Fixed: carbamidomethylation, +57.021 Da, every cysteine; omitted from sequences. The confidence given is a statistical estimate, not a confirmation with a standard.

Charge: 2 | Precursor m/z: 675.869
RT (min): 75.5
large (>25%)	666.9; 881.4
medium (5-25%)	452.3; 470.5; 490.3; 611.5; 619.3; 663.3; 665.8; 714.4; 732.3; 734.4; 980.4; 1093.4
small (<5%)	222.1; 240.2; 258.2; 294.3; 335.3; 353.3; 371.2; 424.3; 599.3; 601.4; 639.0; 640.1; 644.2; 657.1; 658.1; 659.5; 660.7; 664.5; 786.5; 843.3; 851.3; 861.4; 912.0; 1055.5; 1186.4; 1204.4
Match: EKLVFDEPFVK
Assignment confidence: confident
Modifications: none
Calculated monoisotopic mass: 1349.7231 Da
Explained intensity: 77%
Bonds covered: 7 of 10
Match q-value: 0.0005
From protein: Phosphatidylinositol transfer protein PDR16 (PDR16, P53860)
Residues: 266-276
Taxon: Saccharomyces cerevisiae
Peak annotations:
666.9 prec-H2O++
881.4 y7
1093.4 y9
980.4 y8
619.3 y5
734.4 y6
452.3 b4-H2O
490.3 y4
732.3 b6
714.4 b6-H2O
611.5 y10++
371.2 b3
601.4 y5-H2O
861.4 b7
240.2 b2-H2O
258.2 b2
599.3 b5-H2O
353.3 b3-H2O

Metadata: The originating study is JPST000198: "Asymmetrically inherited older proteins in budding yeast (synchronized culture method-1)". Sample origin: Saccharomyces cerevisiae. The sample: material: daughter cells; treatment: alpha-factor synchronization; time: one cell cycle after G1 release; fraction: fraction 5. Protein digestion was performed with trypsin. Spectra from LTQ Orbitrap. MS2 resolution: low (0.5 m/z tolerance).